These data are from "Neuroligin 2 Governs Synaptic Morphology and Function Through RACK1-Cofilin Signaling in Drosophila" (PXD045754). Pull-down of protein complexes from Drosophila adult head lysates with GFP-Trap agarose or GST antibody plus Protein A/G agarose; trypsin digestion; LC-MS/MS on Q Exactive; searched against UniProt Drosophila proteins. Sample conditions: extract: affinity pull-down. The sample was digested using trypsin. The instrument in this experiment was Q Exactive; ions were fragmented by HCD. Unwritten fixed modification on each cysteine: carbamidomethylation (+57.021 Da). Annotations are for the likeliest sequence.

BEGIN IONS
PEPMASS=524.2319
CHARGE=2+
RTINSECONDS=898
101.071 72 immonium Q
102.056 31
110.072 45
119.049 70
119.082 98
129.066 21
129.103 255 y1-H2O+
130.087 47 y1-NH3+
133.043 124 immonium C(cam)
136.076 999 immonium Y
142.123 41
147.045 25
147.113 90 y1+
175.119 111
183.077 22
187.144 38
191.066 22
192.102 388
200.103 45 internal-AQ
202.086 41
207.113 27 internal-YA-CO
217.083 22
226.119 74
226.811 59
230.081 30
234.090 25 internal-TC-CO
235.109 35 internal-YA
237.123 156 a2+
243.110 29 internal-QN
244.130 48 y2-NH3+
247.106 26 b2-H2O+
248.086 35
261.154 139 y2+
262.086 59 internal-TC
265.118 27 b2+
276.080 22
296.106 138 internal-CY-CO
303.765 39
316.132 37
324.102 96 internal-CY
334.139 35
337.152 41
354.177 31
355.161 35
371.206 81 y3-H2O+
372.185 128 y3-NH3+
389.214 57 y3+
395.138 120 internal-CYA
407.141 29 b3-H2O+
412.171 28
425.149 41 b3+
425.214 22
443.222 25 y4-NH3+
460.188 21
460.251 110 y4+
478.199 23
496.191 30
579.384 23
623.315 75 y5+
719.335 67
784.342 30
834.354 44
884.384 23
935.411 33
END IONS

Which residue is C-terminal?
Lysine, symbol K.

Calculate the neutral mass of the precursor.
Neutral mass = 2 × (m/z − 1.00728) = 1046.449 Da.

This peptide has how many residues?
A total of 8 residues.

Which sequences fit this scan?
YTCYAQNK
Estimated confidence: secure
Competing matches: none found

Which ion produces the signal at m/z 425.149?
The annotation at m/z 425.149 is b3+, which stands for the first 3 residues (YTC), charge 1+.